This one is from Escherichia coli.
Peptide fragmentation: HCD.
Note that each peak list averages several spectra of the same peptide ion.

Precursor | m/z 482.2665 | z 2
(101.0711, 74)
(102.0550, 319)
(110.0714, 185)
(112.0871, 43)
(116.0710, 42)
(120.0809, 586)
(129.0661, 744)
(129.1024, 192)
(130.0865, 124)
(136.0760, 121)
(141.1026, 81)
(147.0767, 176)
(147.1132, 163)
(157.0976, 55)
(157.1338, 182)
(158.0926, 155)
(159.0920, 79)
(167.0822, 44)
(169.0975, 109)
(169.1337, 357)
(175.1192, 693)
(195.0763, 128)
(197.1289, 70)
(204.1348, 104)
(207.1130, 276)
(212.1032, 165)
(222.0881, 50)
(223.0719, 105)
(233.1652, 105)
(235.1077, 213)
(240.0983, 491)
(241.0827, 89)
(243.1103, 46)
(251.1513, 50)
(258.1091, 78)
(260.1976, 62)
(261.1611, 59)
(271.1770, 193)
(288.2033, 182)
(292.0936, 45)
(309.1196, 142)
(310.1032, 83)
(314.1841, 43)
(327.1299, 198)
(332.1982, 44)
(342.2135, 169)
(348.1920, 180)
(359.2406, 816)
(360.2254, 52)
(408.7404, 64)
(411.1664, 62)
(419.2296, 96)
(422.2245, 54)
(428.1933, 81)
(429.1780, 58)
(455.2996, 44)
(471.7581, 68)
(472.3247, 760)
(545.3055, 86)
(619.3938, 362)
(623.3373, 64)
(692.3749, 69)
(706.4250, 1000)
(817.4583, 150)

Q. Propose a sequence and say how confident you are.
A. EQSFIALR, probability 99%

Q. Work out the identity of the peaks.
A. 101.0711 is imm. Q, 102.0550 is a1, 112.0871 is imm. R-NH3, 120.0809 is imm. F, 158.0926 is y1-NH3, 175.1192 is y1, 207.1130 is internal SF-CO, 233.1652 is internal FI-CO, 235.1077 is internal SF, 240.0983 is b2-H2O, 241.0827 is b2-NH3, 258.1091 is b2, 261.1611 is internal FI, 271.1770 is y2-NH3, 288.2033 is y2, 327.1299 is b3-H2O, 332.1982 is internal FIA, 342.2135 is y3-NH3, 348.1920 is internal SFI, 359.2406 is y3, 408.7404 is y7-H2O^2+, 419.2296 is internal SFIA, 455.2996 is y4-NH3, 472.3247 is y4, 619.3938 is y5, 706.4250 is y6, 817.4583 is y7-NH3

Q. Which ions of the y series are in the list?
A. y1, y2, y3, y4, y5 and y6.

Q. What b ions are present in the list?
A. b2.

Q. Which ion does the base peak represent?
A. The peak at m/z 706.4250 comes from y6, that is, the last 6 residues (SFIALR), charge 1+.